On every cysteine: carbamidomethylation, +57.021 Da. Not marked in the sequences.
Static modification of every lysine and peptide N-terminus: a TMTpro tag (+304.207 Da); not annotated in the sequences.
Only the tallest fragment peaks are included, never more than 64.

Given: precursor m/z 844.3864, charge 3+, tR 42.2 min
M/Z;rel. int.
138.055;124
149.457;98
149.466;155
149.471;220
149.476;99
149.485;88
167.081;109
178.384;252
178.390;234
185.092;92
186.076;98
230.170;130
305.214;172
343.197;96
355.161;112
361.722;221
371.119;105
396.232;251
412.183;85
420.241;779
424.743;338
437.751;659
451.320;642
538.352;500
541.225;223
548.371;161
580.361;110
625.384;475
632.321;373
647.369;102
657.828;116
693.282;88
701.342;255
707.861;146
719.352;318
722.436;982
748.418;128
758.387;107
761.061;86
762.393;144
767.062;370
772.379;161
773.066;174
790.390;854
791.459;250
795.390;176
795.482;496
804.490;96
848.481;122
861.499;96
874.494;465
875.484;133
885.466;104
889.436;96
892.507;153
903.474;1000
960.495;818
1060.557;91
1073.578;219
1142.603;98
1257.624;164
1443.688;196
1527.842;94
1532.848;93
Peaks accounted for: [(451.320, "y1"), (538.352, "y2"), (625.384, "y3"), (722.436, "y4"), (361.722, "y4++"), (889.436, "y5"), (420.241, "b1"), (632.321, "b3"), (719.352, "b4"), (790.390, "b5"), (903.474, "b6"), (960.495, "b7"), (1073.578, "b8"), (791.459, "y5-H3PO4"), (396.232, "y5-H3PO4++"), (892.507, "y6-H3PO4"), (701.342, "b4-H2O"), (772.379, "b5-H2O"), (885.466, "b6-H2O"), (1142.603, "b9-H3PO4"), (1257.624, "b10-H3PO4"), (1443.688, "b12-H3PO4"), (762.393, "a5"), (875.484, "a6"), (167.081, "int(PS-H2O)"), (185.092, "int(PS)"), (305.214, "whole tag")]
Proposed sequence: DPDSALGIS(ph)DGETS(ph)PSSK [firm, 98%]
PTMs: phosphorylation on S9 and phosphorylation on S14
Elemental formula: C87[13C]14H167N21[15N]4O45P2
Calculated monoisotopic mass: 2530.1374 Da
Error: -0.0 ppm
Explained intensity: 60%
Bond coverage: 12 of 17
Protein match: Cordon-bleu protein-like 1 (Cobll1, Q3UMF0)
Organism: Mus musculus
Precursor neutral mass: 2530.137 Da
Residues whose order the peaks leave open: P2-D3, S9-T13

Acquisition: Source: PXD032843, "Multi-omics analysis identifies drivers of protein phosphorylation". This sample is of Mus musculus origin. The sample: strain: Collaborative Cross strains (mixed in multiplex); material: kidney; treatment: fasted 6 hours; extract: Fe-NTA phosphopeptide enrichment; multiplexed samples: male and female mice of 58 Collaborative Cross strains plus pooled reference. Digestion protease: trypsin. The method of fragmentation was HCD.